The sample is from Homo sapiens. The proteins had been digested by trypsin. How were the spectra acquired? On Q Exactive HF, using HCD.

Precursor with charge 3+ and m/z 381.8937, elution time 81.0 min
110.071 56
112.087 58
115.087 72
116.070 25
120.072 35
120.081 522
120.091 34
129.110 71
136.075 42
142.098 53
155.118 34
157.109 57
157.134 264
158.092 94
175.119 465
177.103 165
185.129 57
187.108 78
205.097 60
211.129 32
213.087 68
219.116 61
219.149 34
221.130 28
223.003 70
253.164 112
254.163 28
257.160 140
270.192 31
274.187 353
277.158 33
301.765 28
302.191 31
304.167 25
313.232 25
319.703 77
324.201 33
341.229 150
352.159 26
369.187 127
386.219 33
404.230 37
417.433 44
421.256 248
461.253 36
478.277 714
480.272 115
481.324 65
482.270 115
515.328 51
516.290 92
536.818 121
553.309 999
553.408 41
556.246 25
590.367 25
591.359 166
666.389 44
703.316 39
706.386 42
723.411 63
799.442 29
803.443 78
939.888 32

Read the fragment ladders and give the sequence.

A neutral mass of 1142.659 Da follows from the precursor at m/z 381.8937 with charge 3+.

From the C-terminus, the y series, with water plus one proton (19.018) as its origin:
y1 175.119: +156.101 = R
y2 274.187: +99.068 = V
y3 421.256: +147.069 = F
y4 478.277: +57.021 = G
y5 591.359: +113.082 = L/I
y6 706.386: +115.027 = D
y7 803.443: +97.057 = P
Whole peptide (MH+) minus the last y ion: 340.22 = an unresolved gap

b-ion series, N-terminus onward, starting at 1.007 (a proton):
b2 185.129: +184.122 = a mass that would fit A + L/I
b3 341.229: +156.100 = R
b5 553.309: +212.080 = a mass that would fit D + P
b6 666.389: +113.080 = L/I
b7 723.411: +57.022 = G
From the last b ion to the whole peptide (MH+, less water): 402.24 = an unresolved gap

So far the sequence reads [gap 184.122]RPDLGFVR, with masses in place of the unread parts. I and L are not distinguished.

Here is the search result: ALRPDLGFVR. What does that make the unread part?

AL weighs 184.121, for the gap of 184.122.
Total: 1142.656 Da calculated, 1142.659 Da from the precursor.

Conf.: 0.99
Fragment ions:
* 175.119 = y1
* 274.187 = y2
* 421.256 = y3
* 211.129 = y3^2
* 478.277 = y4
* 591.359 = y5
* 706.386 = y6
* 803.443 = y7
* 480.272 = y8^2
* 536.818 = y9^2
* 185.129 = b2
* 341.229 = b3
* 553.309 = b5
* 277.158 = b5^2
* 666.389 = b6
* 723.411 = b7
* 157.109 = y1-H2O
* 158.092 = y1-NH3
* 257.160 = y2-NH3
* 404.230 = y3-NH3
* 461.253 = y4-NH3
* 324.201 = b3-NH3
* 157.134 = a2
* 313.232 = a3
* 177.103 = int GF-CO
* 205.097 = int GF
* 213.087 = int PD
* 254.163 = int RP
* 270.192 = int LR
* 304.167 = int GFV
* 369.187 = int RPD
* 482.270 = int LRPD
* 112.087 = R-NH3 immonium
* 120.081 = F immonium